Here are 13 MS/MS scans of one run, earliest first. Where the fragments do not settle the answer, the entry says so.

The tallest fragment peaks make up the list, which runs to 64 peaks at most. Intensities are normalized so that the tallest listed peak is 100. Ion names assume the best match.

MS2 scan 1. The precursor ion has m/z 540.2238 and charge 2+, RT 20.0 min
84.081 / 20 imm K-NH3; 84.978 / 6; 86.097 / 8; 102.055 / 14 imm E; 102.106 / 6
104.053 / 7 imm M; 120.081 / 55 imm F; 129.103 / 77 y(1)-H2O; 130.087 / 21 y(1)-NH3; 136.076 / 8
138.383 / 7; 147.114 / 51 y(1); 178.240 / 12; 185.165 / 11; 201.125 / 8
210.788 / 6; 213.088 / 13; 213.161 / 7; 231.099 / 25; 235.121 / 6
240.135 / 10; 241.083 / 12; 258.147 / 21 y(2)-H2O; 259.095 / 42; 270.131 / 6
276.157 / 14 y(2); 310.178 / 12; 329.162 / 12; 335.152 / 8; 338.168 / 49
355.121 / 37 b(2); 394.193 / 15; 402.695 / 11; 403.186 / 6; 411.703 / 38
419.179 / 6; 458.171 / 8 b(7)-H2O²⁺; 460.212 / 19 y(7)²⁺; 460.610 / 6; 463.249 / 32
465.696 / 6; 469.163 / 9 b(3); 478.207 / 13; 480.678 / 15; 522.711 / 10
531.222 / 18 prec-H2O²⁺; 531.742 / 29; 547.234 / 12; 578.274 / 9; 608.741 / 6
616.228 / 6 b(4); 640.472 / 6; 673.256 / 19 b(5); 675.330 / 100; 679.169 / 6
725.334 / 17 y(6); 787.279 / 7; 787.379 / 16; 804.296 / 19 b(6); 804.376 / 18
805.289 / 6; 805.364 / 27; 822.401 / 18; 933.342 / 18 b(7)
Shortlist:
  C[Carbamidomethyl]H[Carbamidomethyl]NFGMEK | 75%

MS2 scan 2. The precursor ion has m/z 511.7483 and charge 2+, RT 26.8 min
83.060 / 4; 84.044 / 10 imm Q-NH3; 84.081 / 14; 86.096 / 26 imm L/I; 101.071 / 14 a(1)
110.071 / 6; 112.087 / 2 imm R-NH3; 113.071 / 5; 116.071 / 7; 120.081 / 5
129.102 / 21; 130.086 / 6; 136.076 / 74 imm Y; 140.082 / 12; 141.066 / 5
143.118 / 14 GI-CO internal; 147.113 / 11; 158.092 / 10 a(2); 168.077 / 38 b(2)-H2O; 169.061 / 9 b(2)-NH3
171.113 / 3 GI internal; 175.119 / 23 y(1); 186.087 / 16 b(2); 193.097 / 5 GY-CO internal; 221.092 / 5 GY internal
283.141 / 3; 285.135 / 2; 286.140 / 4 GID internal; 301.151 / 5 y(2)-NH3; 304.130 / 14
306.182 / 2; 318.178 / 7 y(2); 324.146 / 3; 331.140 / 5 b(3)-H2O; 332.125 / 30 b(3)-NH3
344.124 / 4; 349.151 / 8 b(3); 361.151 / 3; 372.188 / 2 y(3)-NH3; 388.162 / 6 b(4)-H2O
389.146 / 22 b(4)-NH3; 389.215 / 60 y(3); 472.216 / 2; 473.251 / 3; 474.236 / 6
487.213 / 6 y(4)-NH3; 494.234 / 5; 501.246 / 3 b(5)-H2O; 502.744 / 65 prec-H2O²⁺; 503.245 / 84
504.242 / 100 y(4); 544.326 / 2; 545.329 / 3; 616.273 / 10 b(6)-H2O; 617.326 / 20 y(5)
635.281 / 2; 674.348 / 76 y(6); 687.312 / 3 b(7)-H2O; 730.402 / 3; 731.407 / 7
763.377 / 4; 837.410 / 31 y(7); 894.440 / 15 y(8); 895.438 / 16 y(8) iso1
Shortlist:
  QGYGIDAE[Methyl]R | 90%

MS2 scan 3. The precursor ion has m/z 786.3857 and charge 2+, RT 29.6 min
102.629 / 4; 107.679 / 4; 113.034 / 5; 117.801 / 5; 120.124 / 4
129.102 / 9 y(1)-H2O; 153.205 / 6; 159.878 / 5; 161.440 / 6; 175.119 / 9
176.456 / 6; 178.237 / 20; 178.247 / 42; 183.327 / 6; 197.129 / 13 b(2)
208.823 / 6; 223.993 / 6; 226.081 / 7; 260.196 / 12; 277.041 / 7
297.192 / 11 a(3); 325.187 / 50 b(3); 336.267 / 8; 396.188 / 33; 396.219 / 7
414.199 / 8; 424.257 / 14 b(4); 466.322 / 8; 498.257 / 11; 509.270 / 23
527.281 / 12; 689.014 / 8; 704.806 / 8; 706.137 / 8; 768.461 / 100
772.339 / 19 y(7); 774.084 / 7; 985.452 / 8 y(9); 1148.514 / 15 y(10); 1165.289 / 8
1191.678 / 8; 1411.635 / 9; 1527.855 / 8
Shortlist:
  [Delta:H(2)C(2)]-IGQVYNVGGHNEMK | 40%

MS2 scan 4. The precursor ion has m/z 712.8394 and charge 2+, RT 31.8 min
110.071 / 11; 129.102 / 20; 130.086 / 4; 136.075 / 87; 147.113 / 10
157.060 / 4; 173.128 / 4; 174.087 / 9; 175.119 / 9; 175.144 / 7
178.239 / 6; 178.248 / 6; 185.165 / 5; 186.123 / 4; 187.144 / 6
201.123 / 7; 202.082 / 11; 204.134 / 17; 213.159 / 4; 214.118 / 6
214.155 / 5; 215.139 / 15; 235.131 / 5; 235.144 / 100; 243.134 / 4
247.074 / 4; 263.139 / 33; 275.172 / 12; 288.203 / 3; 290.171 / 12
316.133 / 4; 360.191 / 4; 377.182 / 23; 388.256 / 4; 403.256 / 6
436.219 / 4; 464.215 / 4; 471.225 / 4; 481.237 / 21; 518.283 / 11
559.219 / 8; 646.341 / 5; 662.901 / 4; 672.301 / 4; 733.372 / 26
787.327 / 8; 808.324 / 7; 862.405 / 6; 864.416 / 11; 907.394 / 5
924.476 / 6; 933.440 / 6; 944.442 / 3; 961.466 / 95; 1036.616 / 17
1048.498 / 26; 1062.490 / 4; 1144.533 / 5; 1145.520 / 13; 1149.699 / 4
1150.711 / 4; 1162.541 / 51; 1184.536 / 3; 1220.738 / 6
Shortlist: no peptide assigned

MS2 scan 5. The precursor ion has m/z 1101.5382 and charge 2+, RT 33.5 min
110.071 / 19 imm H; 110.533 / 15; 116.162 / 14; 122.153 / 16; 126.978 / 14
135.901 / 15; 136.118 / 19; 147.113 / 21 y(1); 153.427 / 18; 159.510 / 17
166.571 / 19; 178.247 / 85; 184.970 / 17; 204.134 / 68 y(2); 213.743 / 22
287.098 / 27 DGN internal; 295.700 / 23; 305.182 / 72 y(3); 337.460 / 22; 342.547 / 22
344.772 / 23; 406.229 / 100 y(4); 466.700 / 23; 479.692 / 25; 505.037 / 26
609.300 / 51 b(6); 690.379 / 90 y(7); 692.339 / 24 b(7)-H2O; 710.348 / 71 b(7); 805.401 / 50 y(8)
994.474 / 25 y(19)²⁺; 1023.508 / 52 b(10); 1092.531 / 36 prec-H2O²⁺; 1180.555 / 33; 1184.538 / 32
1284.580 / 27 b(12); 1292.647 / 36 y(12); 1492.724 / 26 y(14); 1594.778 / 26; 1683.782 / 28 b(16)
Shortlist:
  LTGAEHTGE[Methyl]LC[Carbamidomethyl]TIDGNITTGK | 90%

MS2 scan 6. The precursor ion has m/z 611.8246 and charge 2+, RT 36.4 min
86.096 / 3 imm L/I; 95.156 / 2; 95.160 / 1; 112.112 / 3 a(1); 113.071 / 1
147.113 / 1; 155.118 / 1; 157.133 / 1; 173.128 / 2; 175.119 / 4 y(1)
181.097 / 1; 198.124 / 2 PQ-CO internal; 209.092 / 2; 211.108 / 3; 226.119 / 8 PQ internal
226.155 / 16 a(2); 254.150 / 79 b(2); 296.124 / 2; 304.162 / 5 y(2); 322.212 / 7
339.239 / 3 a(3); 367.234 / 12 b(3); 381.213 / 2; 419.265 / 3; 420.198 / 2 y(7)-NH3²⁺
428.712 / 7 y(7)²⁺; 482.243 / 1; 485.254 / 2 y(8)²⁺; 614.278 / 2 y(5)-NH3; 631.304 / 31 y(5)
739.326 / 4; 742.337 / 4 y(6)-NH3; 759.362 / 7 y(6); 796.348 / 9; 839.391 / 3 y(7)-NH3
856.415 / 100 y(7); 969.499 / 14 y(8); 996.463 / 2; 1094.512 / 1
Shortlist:
  [Delta:H(2)C(2)]-LNLPQPTEER | 85%

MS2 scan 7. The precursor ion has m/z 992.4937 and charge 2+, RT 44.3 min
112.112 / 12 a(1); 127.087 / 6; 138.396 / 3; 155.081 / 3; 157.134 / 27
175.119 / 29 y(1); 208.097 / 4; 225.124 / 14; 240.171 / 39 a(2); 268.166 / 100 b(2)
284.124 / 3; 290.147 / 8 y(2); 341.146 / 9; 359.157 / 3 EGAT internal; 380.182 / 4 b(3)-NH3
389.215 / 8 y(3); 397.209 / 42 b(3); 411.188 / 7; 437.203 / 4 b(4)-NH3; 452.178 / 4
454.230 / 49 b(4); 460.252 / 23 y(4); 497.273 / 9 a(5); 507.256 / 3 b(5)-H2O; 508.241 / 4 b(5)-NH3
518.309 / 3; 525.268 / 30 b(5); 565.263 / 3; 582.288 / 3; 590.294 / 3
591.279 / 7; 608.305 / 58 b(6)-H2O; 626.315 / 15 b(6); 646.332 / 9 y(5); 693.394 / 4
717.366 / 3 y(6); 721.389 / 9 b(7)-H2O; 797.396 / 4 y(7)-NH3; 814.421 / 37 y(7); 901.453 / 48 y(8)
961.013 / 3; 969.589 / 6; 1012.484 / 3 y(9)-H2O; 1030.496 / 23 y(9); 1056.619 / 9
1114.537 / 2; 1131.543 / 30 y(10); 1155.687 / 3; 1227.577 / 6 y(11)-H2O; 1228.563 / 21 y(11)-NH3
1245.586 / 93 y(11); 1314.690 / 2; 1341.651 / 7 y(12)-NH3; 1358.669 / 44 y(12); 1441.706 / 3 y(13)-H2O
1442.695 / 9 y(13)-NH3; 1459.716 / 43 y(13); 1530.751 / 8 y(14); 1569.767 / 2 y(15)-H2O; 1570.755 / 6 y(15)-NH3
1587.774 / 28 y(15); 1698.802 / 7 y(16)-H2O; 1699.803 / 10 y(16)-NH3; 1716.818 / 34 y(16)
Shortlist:
  [Delta:H(2)C(2)]-IQEGATINTESPAWAVDR | 85%

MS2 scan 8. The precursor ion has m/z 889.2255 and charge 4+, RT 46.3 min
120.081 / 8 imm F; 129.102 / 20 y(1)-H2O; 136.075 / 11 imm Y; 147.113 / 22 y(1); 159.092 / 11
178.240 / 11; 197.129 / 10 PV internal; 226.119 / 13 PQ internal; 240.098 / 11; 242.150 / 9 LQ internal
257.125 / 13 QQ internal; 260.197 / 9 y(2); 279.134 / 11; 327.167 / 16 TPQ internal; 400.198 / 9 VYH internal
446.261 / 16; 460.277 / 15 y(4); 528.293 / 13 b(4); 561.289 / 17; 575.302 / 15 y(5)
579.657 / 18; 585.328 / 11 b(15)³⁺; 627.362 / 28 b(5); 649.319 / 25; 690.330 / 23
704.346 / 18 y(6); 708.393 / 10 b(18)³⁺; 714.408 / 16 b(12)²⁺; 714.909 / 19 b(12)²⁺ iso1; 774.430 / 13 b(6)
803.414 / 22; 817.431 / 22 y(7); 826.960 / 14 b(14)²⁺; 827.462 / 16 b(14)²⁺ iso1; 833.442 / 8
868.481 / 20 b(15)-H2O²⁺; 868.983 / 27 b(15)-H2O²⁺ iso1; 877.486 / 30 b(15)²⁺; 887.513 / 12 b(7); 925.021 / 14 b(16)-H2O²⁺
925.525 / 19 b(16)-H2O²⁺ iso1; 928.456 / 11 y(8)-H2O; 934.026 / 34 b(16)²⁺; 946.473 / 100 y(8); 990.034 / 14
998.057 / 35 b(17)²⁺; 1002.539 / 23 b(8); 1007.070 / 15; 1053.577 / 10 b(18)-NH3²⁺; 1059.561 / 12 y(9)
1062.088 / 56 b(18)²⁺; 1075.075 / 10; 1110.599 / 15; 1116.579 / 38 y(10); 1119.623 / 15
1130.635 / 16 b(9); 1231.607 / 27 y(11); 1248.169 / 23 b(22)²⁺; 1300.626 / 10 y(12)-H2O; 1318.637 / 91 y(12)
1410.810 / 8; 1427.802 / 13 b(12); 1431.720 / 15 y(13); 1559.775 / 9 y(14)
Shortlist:
  KVYHVFLDKPVTPQTLQQISDGIELEDGE[Methyl]IK | 30%
  KVYHVFLDKPVTPQTLQQISDGIELE[Methyl]DGEIK | 25%
  KVYHVFLDKPVTPQTLQQISDGIE[Methyl]LEDGEIK | 25%
  KVYHVFLDKPVTPQTLQQISDGIELED[Methyl]GEIK | 5%
The site of the modification is ambiguous.

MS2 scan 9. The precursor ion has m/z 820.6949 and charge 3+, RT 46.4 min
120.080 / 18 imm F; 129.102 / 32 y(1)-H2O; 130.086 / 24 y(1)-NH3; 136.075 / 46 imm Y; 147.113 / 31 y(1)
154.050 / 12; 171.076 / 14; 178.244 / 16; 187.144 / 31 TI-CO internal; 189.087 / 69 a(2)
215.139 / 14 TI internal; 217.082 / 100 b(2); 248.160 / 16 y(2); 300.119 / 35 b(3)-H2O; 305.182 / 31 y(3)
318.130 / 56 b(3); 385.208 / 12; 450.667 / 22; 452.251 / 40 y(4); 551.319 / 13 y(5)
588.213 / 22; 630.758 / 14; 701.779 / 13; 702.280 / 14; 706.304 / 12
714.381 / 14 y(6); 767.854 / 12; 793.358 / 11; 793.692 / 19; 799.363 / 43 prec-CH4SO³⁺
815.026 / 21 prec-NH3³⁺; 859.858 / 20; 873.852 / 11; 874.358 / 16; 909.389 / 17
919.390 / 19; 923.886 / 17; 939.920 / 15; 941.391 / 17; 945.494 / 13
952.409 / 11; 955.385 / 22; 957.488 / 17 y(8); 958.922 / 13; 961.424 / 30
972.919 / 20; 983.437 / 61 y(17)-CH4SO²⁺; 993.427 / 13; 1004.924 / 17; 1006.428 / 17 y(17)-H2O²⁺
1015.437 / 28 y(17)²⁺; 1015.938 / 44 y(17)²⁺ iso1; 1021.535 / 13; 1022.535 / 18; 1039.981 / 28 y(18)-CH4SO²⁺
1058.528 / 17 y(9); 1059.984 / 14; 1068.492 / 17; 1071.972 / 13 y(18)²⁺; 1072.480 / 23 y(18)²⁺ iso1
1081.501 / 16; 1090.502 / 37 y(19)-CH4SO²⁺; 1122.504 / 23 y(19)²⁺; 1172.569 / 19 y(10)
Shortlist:
  SETISTQDM[Oxidation]QLNTGWYVFGTK with a calcium ion in place of two protons (+37.947 Da); the site is not settled | 90%

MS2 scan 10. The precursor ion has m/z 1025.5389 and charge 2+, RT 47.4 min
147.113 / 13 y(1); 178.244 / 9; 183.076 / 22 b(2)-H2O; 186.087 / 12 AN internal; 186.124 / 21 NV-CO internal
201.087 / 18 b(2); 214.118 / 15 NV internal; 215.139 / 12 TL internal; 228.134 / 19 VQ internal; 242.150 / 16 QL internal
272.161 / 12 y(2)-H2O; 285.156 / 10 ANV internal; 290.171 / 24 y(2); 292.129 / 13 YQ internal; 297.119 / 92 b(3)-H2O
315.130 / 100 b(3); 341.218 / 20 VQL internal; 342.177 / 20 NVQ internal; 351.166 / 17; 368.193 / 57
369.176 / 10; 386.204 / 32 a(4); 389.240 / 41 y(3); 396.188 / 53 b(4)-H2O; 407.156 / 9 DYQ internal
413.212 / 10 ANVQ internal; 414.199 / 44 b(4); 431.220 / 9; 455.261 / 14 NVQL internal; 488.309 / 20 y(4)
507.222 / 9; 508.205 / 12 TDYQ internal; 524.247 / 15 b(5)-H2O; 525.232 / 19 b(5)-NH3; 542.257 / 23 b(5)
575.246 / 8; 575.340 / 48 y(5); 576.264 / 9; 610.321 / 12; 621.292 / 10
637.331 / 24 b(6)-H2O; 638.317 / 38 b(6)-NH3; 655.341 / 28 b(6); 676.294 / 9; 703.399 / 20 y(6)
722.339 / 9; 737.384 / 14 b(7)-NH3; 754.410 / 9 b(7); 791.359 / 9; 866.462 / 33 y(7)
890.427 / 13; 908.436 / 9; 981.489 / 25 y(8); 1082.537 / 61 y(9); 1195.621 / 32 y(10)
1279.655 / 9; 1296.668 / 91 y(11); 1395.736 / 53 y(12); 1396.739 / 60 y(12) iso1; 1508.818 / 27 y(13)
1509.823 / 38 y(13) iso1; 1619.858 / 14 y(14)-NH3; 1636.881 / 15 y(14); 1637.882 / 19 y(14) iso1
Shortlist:
  EANVQLVTLTDYQSVVE[Methyl]K | 90%

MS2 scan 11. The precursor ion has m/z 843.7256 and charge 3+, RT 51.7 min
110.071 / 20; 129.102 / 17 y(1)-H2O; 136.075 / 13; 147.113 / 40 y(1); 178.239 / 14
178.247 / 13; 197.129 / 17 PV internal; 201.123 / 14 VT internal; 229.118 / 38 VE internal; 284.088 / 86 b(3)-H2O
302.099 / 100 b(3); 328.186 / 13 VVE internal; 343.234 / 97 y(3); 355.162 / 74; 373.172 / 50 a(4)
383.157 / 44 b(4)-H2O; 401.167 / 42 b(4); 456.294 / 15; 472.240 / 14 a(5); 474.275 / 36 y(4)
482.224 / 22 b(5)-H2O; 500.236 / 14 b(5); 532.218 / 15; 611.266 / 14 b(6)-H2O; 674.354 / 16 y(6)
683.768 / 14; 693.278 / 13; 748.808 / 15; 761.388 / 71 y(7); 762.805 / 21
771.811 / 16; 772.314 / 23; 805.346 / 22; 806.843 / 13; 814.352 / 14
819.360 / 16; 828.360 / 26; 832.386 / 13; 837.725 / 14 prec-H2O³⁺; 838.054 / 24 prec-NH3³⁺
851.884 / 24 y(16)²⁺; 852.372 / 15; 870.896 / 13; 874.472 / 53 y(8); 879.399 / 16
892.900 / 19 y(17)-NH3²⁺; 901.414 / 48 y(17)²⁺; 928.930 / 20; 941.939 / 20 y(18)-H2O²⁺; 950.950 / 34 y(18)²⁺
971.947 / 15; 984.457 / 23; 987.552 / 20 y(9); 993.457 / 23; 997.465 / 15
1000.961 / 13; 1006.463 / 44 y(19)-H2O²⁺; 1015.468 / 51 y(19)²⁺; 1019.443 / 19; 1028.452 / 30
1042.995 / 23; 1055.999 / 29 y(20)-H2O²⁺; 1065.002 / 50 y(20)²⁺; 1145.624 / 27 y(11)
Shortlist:
  EGDVVEVVTDTSDGTILSAEMPVK plus a calcium ion in place of two protons (+37.947 Da), site not determined | 90%

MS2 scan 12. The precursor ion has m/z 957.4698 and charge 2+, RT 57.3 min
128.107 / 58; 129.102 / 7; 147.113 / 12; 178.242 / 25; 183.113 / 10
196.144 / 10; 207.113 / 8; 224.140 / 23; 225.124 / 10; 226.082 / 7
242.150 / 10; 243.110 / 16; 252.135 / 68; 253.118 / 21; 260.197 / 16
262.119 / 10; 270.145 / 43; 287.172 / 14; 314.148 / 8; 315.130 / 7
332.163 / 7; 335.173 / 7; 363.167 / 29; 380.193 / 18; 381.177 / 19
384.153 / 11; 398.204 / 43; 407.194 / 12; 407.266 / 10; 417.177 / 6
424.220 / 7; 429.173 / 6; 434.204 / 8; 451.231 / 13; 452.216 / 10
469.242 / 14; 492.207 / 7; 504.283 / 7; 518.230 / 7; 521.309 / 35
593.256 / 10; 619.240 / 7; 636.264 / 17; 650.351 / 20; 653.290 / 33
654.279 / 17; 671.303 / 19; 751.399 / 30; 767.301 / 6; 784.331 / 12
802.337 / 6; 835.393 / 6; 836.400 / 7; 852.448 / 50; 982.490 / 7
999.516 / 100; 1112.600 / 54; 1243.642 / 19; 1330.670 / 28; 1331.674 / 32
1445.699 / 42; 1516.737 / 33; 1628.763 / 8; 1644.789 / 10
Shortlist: unknown

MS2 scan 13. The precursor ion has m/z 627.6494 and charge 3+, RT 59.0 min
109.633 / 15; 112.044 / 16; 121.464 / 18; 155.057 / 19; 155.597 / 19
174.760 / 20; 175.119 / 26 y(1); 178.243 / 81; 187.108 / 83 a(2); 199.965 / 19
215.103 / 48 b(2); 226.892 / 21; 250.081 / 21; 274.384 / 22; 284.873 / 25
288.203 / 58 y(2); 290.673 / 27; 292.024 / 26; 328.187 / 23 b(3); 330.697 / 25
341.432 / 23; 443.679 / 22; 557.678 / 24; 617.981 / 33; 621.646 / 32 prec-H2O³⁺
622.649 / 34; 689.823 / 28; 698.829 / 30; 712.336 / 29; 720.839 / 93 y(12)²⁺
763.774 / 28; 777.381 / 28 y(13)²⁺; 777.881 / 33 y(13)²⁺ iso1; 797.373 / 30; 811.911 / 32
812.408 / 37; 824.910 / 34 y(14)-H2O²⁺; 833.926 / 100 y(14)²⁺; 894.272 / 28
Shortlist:
  DVLLPVVISETEMEIR with a calcium ion in place of two protons (+37.947 Da) (unlocalised) | 40%

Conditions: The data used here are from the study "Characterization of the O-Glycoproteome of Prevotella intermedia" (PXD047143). The analysed material came from Prevotella intermedia ATCC 25611 = DSM 20706. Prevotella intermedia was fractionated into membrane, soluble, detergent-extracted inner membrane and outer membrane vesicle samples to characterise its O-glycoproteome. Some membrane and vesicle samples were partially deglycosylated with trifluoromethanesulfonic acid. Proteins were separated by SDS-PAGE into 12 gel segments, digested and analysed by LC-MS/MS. Experimental condition: strain: ATCC 25611. Proteolysis was carried out with trypsin. Instrument: Orbitrap Fusion Lumos; fragmentation: HCD.